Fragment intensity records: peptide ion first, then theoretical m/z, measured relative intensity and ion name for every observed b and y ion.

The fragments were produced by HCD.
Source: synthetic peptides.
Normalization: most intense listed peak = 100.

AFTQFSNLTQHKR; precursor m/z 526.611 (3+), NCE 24
175.1190 5 y1
219.1128 16 b2
303.2139 1 y2
320.1605 5 b3
440.2728 1 y3
492.2727 9 y8²⁺
565.8069 36 y9²⁺
568.3314 2 y4
629.8362 17 y10²⁺
680.3600 100 y11²⁺
753.8942 4 y12²⁺
1130.6066 2 y9

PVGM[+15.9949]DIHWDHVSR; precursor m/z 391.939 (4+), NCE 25
175.1190 9 y1
181.1133 5 y3²⁺
197.1284 21 b2
249.6428 26 y4²⁺
254.1499 4 b3
262.1510 54 y2
307.1562 6 y5²⁺
312.8193 40 y7³⁺
350.5140 86 y8³⁺
361.2194 47 y3
383.6812 2 b7²⁺
388.8564 6 y9³⁺
400.1959 38 y6²⁺
401.1853 6 b4
402.1783 9 b10³⁺
435.2011 1 b11³⁺
437.8681 16 y10³⁺
456.8753 89 y11³⁺
468.7254 100 y7²⁺
489.8981 41 y12³⁺
498.2783 21 y4
516.2123 42 b5
525.2674 19 y8²⁺
534.2344 14 b9²⁺
582.7809 53 y9²⁺
602.7639 11 b10²⁺
613.3052 20 y5
656.2986 15 y10²⁺
684.8093 67 y11²⁺
799.3846 23 y6
936.4435 5 y7
1067.4615 1 b9

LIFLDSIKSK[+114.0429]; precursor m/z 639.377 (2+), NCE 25
227.1754 58 b2
261.1557 18 y1
348.1878 12 y2
374.2438 47 b3
452.7585 2 y7²⁺
476.2827 22 y3
487.3279 9 b4
526.2928 49 y8²⁺
582.8348 10 y9²⁺
589.3668 12 y4
602.3548 8 b5
676.3988 30 y5
689.3868 7 b6
791.4258 87 y6
802.4709 3 b7
904.5098 48 y7
930.5659 1 b8
1051.5782 100 y8
1164.6624 3 y9

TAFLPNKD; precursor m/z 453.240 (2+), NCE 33
173.0921 40 b2
237.1214 3 y4²⁺
262.1397 26 y2
320.1605 19 b3
376.1827 13 y3
473.2354 100 y4
586.3195 19 y5
733.3879 11 y6
804.4250 3 y7

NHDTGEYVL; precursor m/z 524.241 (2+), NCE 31
132.1019 40 y1
231.1703 13 y2
252.1091 17 b2
367.1360 13 b3
525.2052 10 b5
654.2478 100 b6
817.3111 95 b7
916.3795 14 b8

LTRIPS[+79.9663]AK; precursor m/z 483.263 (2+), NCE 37
147.1128 83 y1
215.1390 9 b2
218.1499 9 y2
242.6657 2 b4²⁺
371.2401 100 b3
484.3242 54 b4
581.3770 7 b5

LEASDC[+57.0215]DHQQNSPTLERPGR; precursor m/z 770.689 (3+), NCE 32
175.1190 4 y1
243.1339 45 b2
314.1711 8 b3
329.1932 8 y3
463.2643 9 y8²⁺
485.2943 4 y4
506.7803 5 y9²⁺
563.8018 8 y10²⁺
627.8311 16 y11²⁺
691.8604 16 y12²⁺
760.3898 61 y13²⁺
817.9033 16 y14²⁺
897.9186 26 y15²⁺
955.4321 20 y16²⁺
998.9481 33 y17²⁺
1034.4667 100 y18²⁺
1056.4052 3 b9
1098.9880 22 y19²⁺

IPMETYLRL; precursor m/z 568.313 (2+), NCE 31
211.1441 6 b2
288.2030 2 y2
401.2871 2 y3
463.2442 1 y7²⁺
471.2272 2 b4
502.7653 6 b8²⁺
511.7706 100 y8²⁺
564.3504 4 y4
665.3981 12 y5
794.4407 23 y6
925.4811 25 y7
1022.5339 13 y8

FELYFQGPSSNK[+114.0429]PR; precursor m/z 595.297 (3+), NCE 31
175.1190 6 y1
272.1717 35 y2
277.1183 92 b2
390.2024 23 b3
401.7119 2 y6²⁺
450.2383 33 y7²⁺
478.7491 24 y8²⁺
514.3096 11 y3
542.7783 15 y9²⁺
553.2657 14 b4
616.3126 29 y10²⁺
628.3525 19 y4
697.8442 18 y11²⁺
700.3341 6 b5
715.3846 27 y5
754.3862 10 y12²⁺
802.4166 28 y6
818.9075 3 y13²⁺
828.3926 2 b6
885.4141 2 b7
899.4694 53 y7
956.4908 100 y8
1084.5494 18 y9
1231.6178 7 y10

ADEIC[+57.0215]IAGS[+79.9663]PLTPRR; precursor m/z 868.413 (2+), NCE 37
175.1190 74 y1
187.0713 44 b2
316.1139 100 b3
428.2728 46 y3
429.1980 28 b4
589.2286 32 b5
702.3127 14 b6
739.4573 58 y6
1034.5143 20 y9

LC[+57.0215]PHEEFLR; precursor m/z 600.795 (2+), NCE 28
175.1190 3 y1
274.1220 24 b2
415.7114 23 y6²⁺
435.2714 2 y3
464.2378 100 y7²⁺
544.2531 16 y8²⁺
564.3140 5 y4
693.3566 13 y5
830.4155 7 y6
927.4683 82 y7

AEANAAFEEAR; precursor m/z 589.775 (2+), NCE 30
175.1190 6 y1
201.0870 79 b2
246.1561 17 y2
272.1241 19 b3
375.1987 14 y3
386.1670 12 b4
454.2170 2 y8²⁺
457.2041 14 b5
504.2412 29 y4
651.3097 90 y5
722.3468 100 y6
793.3839 56 y7
907.4268 48 y8
978.4639 56 y9

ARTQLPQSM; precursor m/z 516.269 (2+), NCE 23
150.0583 15 y1
237.0903 43 y2
334.1979 6 b6²⁺
398.2272 12 b7²⁺
441.7432 30 b8²⁺
457.2518 7 b4
462.2017 62 y4
570.3358 100 b5
575.2858 5 y5
795.4471 58 b7
882.4792 13 b8

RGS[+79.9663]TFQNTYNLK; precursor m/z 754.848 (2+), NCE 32
147.1128 100 y1
214.1299 30 b2
260.1969 74 y2
374.2398 63 y3
379.1551 13 b6²⁺
486.7004 44 b8²⁺
537.3031 32 y4
638.3508 16 y5
681.7955 18 b11²⁺
752.3937 17 y6
757.3029 37 b6
871.3458 35 b7
880.4523 12 y7
972.3935 20 b8
1128.5684 15 y9
1135.4568 18 b9
1249.4998 54 b10
1362.5839 13 b11